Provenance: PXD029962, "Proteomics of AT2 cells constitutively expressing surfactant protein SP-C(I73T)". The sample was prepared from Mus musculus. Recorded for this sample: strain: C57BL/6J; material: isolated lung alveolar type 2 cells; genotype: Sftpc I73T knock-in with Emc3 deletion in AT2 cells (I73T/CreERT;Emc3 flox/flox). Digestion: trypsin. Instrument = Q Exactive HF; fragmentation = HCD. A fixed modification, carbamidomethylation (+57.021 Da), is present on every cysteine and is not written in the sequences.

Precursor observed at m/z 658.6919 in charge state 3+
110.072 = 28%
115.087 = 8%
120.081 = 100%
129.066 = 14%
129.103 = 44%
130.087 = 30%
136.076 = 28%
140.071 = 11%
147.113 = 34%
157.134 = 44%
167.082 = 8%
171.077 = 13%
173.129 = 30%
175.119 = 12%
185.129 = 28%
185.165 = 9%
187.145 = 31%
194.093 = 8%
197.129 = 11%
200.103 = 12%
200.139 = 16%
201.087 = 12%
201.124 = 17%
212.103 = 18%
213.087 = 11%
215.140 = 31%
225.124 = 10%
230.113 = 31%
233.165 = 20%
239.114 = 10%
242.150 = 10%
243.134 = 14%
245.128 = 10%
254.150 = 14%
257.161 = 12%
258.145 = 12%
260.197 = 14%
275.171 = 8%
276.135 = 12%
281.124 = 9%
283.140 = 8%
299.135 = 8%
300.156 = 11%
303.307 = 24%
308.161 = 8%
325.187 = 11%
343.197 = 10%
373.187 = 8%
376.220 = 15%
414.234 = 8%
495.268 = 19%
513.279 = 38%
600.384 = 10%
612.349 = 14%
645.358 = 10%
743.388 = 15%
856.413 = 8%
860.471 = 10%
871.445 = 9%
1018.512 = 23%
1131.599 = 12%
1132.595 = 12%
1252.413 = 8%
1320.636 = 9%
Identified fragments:
110.072	Imm-H
120.081	Imm-F
129.103	y1-H2O
130.087	y1-NH3
147.113	y1
157.134	a2
185.129	b2
257.161	y2-H2O
258.145	y2-NH3
275.171	y2
325.187	internal-QTL-H2O
343.197	internal-QTL
376.220	y3
414.234	b4
495.268	y4-H2O
513.279	y4
612.349	y5
743.388	y6
871.445	y7
1018.512	y8
1131.599	y9
1132.595	y9 isotope
Proposed sequence: LAQTLSTQLFQMVHTQK (firm)
Mods: none
Molecular formula: C87H144N24O26S
Calculated mass: 1973.0404 Da
Precursor error: +6.8 ppm
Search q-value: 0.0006
Order taken from the database: L1-A2, Q3-T4, L5-Q8